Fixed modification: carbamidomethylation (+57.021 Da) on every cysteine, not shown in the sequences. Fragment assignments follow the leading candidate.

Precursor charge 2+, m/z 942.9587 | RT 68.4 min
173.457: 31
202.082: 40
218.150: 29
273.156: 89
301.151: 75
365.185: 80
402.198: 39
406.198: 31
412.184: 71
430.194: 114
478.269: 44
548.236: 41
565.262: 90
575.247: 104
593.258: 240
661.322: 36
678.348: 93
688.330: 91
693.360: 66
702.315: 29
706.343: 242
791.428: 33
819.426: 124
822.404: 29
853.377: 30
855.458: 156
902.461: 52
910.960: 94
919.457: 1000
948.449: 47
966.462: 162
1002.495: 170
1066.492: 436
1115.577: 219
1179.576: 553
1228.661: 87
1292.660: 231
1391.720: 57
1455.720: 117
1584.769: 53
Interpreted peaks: 218.150 (y2), 365.185 (y3), 478.269 (y4), 693.360 (y6), 822.404 (y7), 919.457 (y8), 1066.492 (y9), 1179.576 (y10), 1292.660 (y11), 1455.720 (y12), 1584.769 (y13), 202.082 (b3), 301.151 (b4), 430.194 (b5), 593.258 (b6), 706.343 (b7), 819.426 (b8), 966.462 (b9), 855.458 (y8-CH4SO), 1002.495 (y9-CH4SO), 1115.577 (y10-CH4SO), 1228.661 (y11-CH4SO), 1391.720 (y12-CH4SO), 412.184 (b5-H2O), 575.247 (b6-H2O), 688.330 (b7-H2O), 902.461 (b9-CH4SO), 948.449 (b9-H2O), 273.156 (a4), 402.198 (a5), 565.262 (a6), 678.348 (a7), 791.428 (a8), 910.960 (precursor-CH4SO 2+), 406.198 (int EYI), 702.315 (int PESQIM[+15.9949])
Best match: SGGVEYIIM[+15.9949]PESQIM[+15.9949]AK, 99%
Monoisotopic mass: 1883.9009 Da | Backbone bonds with an ion: 12 of 16 | Protein match: Co-chaperonin GroES (groES, A0A916KN43) | Protein's organism: Dehalococcoides mccartyi

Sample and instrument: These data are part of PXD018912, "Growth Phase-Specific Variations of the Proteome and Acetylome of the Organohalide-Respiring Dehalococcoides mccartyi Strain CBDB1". The origin of the sample is Dehalococcoides mccartyi CBDB1. Proteins were subjected to digestion with trypsin.